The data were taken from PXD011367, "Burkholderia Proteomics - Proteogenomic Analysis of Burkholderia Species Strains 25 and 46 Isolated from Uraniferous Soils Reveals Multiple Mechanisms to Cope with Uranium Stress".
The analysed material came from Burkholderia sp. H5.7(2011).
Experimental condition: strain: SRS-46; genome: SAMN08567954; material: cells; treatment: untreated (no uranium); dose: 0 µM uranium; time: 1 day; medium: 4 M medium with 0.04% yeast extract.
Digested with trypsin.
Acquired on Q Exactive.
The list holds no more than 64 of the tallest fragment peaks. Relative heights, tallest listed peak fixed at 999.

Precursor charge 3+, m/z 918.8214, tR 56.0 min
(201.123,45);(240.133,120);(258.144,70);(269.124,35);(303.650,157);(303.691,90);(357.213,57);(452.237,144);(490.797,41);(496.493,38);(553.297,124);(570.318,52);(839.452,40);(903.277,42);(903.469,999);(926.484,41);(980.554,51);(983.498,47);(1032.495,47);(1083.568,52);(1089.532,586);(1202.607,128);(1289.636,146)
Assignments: y8 903.469 | y8²⁺ 452.237 | y9 1032.495 | y10 1089.532 | y11 1202.607 | y12 1289.636 | b3 258.144 | b4 357.213 | b6 570.318 | b10 926.484 | b11 983.498 | b3-H2O 240.133 | b6-NH3 553.297 | int(SL) 201.123
Peptide: GSLVNVGEAVGVIAAQSIGEPGTQLTMR (0.90)
Formula: C117H200N34O40S; Monoisotopic mass: 2753.4382 Da; Error: +1.5 ppm; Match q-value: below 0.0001; Measured neutral mass: 2753.442 Da